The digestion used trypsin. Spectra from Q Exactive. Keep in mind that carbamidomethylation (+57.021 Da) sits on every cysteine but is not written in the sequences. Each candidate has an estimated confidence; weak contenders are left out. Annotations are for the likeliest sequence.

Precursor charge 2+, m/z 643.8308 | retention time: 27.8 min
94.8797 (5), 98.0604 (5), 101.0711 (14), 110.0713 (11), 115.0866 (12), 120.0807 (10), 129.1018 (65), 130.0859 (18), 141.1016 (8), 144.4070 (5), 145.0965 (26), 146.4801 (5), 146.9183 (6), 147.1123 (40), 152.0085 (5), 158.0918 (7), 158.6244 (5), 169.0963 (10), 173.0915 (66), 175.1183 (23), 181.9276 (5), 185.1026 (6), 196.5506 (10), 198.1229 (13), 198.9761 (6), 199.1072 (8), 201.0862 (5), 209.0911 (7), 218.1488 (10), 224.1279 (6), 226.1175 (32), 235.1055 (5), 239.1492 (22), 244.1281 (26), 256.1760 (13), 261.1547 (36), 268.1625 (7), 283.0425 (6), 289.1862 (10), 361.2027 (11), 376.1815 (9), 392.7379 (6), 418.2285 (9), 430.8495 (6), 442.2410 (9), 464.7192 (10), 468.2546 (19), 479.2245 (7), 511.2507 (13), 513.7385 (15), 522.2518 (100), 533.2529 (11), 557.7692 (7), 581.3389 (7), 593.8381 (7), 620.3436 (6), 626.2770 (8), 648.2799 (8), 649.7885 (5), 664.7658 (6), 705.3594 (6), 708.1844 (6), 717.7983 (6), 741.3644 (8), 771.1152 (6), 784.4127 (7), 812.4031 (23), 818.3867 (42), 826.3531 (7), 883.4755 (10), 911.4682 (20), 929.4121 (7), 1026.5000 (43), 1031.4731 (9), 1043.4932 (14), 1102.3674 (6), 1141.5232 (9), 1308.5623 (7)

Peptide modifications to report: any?
Modifications to report: none.

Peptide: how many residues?
11 residues in total.

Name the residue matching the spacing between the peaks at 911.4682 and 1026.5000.
Gap of 115.0318 observed, consistent with residue mass 115.0269 for aspartate (D).

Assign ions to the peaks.
129.1018 = y1-H2O, 1026.5000 = b9, 147.1123 = y1, 261.1547 = y2, 244.1281 = y2-NH3, 812.4031 = b7, 239.1492 = b2-NH3, 911.4682 = b8, 468.2546 = b4, 130.0859 = y1-NH3, 256.1760 = b2, 883.4755 = a8, 376.1815 = y3, 1031.4731 = y9, 741.3644 = b6, 784.4127 = a7, 581.3389 = b5

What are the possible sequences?
VRPDLCAVDNK (very high, 99%)

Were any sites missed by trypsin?
Missed sites: 0.

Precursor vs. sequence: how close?
The calculated m/z equals 643.8297; accordingly, the error equals +1.7 ppm.

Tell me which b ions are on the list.
b2, b4, b5, b6, b7, b8 and b9.